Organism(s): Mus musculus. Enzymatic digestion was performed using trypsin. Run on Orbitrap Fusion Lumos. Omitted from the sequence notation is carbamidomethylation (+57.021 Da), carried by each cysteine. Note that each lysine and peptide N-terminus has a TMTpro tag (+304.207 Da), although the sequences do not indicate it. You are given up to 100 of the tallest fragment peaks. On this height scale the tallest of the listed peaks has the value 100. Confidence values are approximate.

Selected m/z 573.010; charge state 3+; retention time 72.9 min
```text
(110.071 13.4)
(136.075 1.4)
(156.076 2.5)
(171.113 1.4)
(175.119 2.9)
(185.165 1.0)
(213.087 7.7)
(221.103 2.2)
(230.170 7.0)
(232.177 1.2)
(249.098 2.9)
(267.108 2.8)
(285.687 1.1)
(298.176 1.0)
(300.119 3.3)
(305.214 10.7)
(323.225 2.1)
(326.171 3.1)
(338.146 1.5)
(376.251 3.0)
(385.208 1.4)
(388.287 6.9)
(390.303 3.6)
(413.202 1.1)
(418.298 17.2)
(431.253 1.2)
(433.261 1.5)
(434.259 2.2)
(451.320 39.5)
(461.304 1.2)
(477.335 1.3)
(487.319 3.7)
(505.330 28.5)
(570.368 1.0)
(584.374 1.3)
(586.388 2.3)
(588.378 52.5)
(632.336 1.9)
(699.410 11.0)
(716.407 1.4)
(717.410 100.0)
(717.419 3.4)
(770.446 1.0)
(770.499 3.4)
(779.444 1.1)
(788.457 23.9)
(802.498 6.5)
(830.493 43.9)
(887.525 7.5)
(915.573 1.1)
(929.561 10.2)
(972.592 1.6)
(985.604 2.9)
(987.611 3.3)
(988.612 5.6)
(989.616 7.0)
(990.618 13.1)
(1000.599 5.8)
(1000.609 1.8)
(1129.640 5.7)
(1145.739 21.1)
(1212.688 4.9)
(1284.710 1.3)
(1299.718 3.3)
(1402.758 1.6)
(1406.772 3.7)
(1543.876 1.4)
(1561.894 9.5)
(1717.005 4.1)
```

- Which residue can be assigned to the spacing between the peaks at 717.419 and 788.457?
  The distance between the peaks is 71.038, which fits the residue mass of alanine (A), 71.037.

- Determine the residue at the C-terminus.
  K, lysine.

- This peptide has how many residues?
  Peptide length = 10 residues.

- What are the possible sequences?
  * LSPDIVAEHK - 0.99

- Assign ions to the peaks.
  451.320 is y1, 588.378 is y2, 717.419 is y3, 788.457 is y4, 887.525 is y5, 1000.609 is y6, 1212.688 is y8, 1299.718 is y9, 418.298 is b1, 505.330 is b2, 717.410 is b4, 830.493 is b5, 929.561 is b6, 1000.599 is b7, 1129.640 is b8, 570.368 is y2-H2O, 699.410 is y3-H2O, 770.446 is y4-H2O, 487.319 is b2-H2O, 584.374 is b3-H2O, 390.303 is a1, 477.335 is a2, 802.498 is a5, 1717.005 is parent, 171.113 is int. VA, 213.087 is int. PD, 249.098 is int. EH-H2O, 267.108 is int. EH, 300.119 is int. SPD, 326.171 is int. PDI, 338.146 is int. AEH, 413.202 is int. SPDI, 110.071 is imm. H, 305.214 is whole tag

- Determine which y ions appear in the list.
  y1, y2, y3, y4, y5, y6, y8 and y9.

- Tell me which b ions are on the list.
  b1, b2, b4, b5, b6, b7 and b8.